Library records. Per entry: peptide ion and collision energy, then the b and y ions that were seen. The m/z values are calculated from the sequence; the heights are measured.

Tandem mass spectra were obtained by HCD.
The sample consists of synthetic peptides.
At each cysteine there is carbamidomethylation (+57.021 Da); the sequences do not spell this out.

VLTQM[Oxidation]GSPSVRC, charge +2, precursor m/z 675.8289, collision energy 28
618.303/100 <y5+>
762.356/83 <y7+>
909.392/73 <y8+>
213.160/43 <b2+>
569.753/38 <y10++>
1138.498/37 <y10+>
705.335/23 <y6+>
1037.450/22 <y9+>
519.229/21 <y9++>
335.150/16 <y2+>
626.295/13 <y11++>
314.207/11 <b3+>
589.301/10 <b5+>
442.266/6 <b4+>

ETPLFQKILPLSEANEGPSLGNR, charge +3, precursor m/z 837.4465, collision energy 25
700.374/100 <y7+>
720.857/49 <y14++>
643.352/43 <y6+>
1070.625/43 <b9+>
943.459/37 <y9+>
829.416/27 <y8+>
346.183/23 <y3+>
1140.621/23 <y21++>
905.983/22 <b16++>
1014.496/20 <y10+>
1230.571/11 <y12+>
231.098/10 <b2+>
1440.708/10 <y14+>
784.440/9 <b14++>
322.180/8 <y6++>
897.989/8 <y17++>
957.540/8 <b8+>
716.361/7 <b6+>
1035.553/7 <y19++>
1143.539/7 <y11+>
459.267/6 <y4+>
472.233/6 <y9++>
507.752/6 <y10++>
934.494/6 <b17++>
588.303/5 <b5+>
615.789/5 <y12++>
748.922/5 <b13++>
1280.761/5 <b11+>
962.018/4 <y18++>
1026.536/4 <b19++>
289.162/3 <y2+>
441.234/3 <b4+>
584.342/3 <b10++>
684.400/3 <b12++>
777.400/3 <y15++>
1567.873/3 <b14+>
844.456/2 <b7+>
1092.095/2 <y20++>
1496.836/2 <b13+>

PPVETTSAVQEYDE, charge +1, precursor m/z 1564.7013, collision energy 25
882.457/100 <b9+>
1139.558/61 <b11+>
1417.648/57 <b13+>
783.388/47 <b8+>
1010.515/44 <b10+>
1302.621/34 <b12+>
423.224/24 <b4+>
625.319/21 <b6+>
712.351/20 <b7+>
524.271/15 <b5+>
294.181/8 <b3+>
683.252/7 <y5+>
1142.485/6 <y10+>
1271.527/5 <y11+>
1467.649/4 <y13+>
940.389/3 <y8+>
1041.437/3 <y9+>
1370.596/3 <y12+>

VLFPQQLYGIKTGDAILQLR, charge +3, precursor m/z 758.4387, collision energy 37
213.160/100 <b2+>
986.563/78 <y9+>
713.467/56 <y6+>
1114.658/52 <y10+>
885.515/49 <y8+>
1284.763/45 <y12+>
957.544/37 <y17++>
1447.827/33 <y13+>
529.346/26 <y4+>
175.119/23 <y1+>
416.262/13 <y3+>
557.833/13 <y10++>
642.430/13 <y5+>
724.417/13 <y13++>
828.494/13 <y7+>
1560.911/12 <y14+>
844.988/11 <y15++>
1031.078/11 <y18++>
780.959/10 <y14++>
1227.742/9 <y11+>
288.203/8 <y2+>
1688.969/6 <y15+>
909.018/5 <y16++>
360.228/4 <b3+>
642.885/4 <y12++>
1817.028/2 <y16+>

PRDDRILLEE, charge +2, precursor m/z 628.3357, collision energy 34
554.809/100 <b9++>
369.188/60 <b3+>
772.456/57 <y6+>
484.215/50 <b4+>
320.662/46 <b5++>
887.483/44 <y7+>
1002.510/44 <y8+>
254.161/43 <b2+>
490.288/43 <b8++>
433.746/41 <b7++>
579.809/24 <y9++>
277.103/13 <y2+>
148.060/11 <y1+>
377.204/11 <b6++>
390.187/9 <y3+>

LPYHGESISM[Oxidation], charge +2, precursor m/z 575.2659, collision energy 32
253.085/100 <y2+>
166.053/90 <y1+>
784.362/33 <b7+>
897.446/20 <b8+>
697.330/15 <b6+>
511.266/13 <b4+>
984.479/12 <b9+>
568.288/5 <b5+>
211.144/4 <b2+>
1036.440/4 <y9+>
366.169/2 <y3+>
392.685/2 <b7++>
492.743/2 <b9++>
518.724/2 <y9++>
776.324/2 <y7+>
939.388/2 <y8+>
374.207/1 <b3+>